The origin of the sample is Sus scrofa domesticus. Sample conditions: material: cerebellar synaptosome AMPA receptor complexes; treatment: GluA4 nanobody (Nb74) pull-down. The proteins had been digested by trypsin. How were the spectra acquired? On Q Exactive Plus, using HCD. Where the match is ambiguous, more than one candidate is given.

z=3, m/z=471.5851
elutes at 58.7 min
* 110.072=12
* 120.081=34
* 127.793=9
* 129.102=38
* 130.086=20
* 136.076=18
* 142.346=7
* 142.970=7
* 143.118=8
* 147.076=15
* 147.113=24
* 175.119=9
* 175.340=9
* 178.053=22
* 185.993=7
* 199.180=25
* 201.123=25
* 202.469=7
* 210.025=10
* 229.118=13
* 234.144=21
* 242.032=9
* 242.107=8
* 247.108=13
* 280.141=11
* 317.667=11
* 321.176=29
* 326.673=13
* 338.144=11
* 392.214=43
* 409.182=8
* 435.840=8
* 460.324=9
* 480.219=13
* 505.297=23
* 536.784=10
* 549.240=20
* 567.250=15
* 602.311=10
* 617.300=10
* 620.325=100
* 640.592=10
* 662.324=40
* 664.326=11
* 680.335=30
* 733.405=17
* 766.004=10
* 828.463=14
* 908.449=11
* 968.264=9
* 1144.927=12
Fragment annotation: y1 +K at 147.113 | y2 +S at 234.144 | y3 +S at 321.176 | y4 +A at 392.214 | y5 +L at 505.297 | y6 +D at 620.325 | y7 +L at 733.405 | b3 +AEH at 338.144 | b4 +A at 409.182 | b5 +A at 480.219 | b6 +S at 567.250 | b7 +L at 680.335 | b9 +LD at 908.449 | y1-H2O at 129.102 | y1-NH3 at 130.086 | y6-H2O at 602.311 | b6-H2O at 549.240 | b7-H2O at 662.324 | internal SL at 201.123 | internal LD at 229.118 | internal HAA at 280.141 | imm(H) at 110.072
Proposed sequence: AEHAASLLDLASSK - 99%
Elemental formula: C60H101N17O22
Bond coverage: 11 of 13
Order taken from the database: A1-H3